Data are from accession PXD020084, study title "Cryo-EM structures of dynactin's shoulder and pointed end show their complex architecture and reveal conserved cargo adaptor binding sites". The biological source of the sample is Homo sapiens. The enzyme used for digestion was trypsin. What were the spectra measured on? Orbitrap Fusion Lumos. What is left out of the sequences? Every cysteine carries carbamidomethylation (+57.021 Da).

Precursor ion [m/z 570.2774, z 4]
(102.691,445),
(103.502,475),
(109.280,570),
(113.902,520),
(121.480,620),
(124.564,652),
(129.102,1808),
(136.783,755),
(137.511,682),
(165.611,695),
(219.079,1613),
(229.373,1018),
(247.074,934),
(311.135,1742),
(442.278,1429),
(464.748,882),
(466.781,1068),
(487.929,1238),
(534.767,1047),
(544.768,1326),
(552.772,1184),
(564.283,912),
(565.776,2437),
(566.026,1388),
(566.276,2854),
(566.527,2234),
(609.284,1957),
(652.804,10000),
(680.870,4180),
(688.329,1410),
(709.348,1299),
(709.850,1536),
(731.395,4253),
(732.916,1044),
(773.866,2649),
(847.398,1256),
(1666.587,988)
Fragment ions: y4 = 442.278, y9^2 = 544.768, y10^2 = 609.284, y12^2 = 709.348, y13^2 = 773.866, y14^2 = 847.398, b11^2 = 652.804, b3-NH3 = 311.135, precursor-H2O^4 = 565.776, precursor-NH3^4 = 566.026, precursor-NH3^4 iso1 = 566.276, precursor-NH3^4 iso2 = 566.527, y12^2 iso1 = 709.850
ID: QAQEKFELSENCSERPGLR
Certainty: 0.90
Modifications: only the fixed ones | Chemical formula: C94H152N30O34S | Monoisotopic mass: 2277.0808 Da | Mass error: -0.1 ppm | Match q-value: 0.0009 | Protein match: Dynactin subunit 1 (DCTN1, Q14203) | Protein positions: 625-643 | Order taken from the database: Q1-K5, L8-S9, C12-R15, P16-R19